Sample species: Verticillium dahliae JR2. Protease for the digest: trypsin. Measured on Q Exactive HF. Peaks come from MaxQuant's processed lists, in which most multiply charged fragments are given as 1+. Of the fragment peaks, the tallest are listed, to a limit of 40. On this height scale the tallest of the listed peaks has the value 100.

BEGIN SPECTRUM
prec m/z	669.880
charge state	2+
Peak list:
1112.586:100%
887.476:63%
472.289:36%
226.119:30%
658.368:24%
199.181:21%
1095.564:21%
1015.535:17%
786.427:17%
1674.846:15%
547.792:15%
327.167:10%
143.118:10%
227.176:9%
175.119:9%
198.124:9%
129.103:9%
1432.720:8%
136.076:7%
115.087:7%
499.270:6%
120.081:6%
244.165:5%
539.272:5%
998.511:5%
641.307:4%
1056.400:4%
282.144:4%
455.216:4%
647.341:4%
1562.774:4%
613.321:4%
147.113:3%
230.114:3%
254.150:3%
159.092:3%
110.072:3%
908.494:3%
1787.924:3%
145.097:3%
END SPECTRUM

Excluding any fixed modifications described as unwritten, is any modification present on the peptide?
The answer is no.

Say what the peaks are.
159.092 → imm(W)
175.119 → y1+
198.124 → int PQ-CO
199.181 → a2+
226.119 → int PQ
227.176 → b2+
230.114 → int QT
327.167 → int PQT
472.289 → y4+
499.270 → y8-H2O++
547.792 → y9-H2O++
641.307 → int PQTQW
658.368 → y5+
786.427 → y6+
887.476 → y7+
998.511 → y8-NH3+
1015.535 → y8+
1095.564 → y9-NH3+
1112.586 → y9+

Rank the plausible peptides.
ILPQTQWPVTR, probability 0.99